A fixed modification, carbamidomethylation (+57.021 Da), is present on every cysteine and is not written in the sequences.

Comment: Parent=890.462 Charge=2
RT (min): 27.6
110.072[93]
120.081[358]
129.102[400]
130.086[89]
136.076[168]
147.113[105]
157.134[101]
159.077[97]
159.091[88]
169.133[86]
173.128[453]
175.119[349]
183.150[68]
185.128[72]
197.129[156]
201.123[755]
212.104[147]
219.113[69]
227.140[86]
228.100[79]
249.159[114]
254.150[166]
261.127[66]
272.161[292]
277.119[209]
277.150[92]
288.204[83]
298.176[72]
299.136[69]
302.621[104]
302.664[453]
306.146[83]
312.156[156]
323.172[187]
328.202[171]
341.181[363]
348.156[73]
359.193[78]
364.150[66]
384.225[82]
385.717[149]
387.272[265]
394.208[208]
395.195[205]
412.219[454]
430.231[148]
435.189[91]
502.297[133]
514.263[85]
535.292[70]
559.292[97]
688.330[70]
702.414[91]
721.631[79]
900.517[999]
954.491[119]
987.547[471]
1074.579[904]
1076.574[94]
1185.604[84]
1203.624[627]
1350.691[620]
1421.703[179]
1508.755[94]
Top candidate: SLASAFESSPTSLDVLR
P(correct): 99%
Share of listed intensity explained: 67%
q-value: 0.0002
Organism: Brachypodium distachyon
Measured neutral mass: 1778.909 Da
Residues whose order the peaks leave open: S1-L2, P10-T11, S12-L13
Fragment annotation:
ion	m/z
y1	175.12
y2	288.20
y3	387.27
y4	502.30
y6	702.41
y8	900.52
y9	987.55
y10	1074.58
y11	1203.62
y12	1350.69
y14	1508.76
b2	201.12
b3	272.16
b4	359.19
b5	430.23
y11-H2O	1185.60
b3-H2O	254.15
b4-H2O	341.18
b5-H2O	412.22
b6-H2O	559.29
b7-H2O	688.33
a2	173.13
int LA-CO	157.13
int AS	159.08
int LA	185.13
int AF	219.11
int FE	277.12
int SAF	306.15
int AFE	348.16
int FES	364.15
int SAFE	435.19
Imm-F	120.08

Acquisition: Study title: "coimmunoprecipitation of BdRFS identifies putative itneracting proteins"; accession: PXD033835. Source organism: Brachypodium distachyon. Sample details: material: leaf; health: healthy; extract: co-immunoprecipitation eluate, in-gel trypsin digest. Digestion of the proteins employed trypsin. Tandem mass spectra were obtained on Q Exactive HF by means of HCD fragmentation.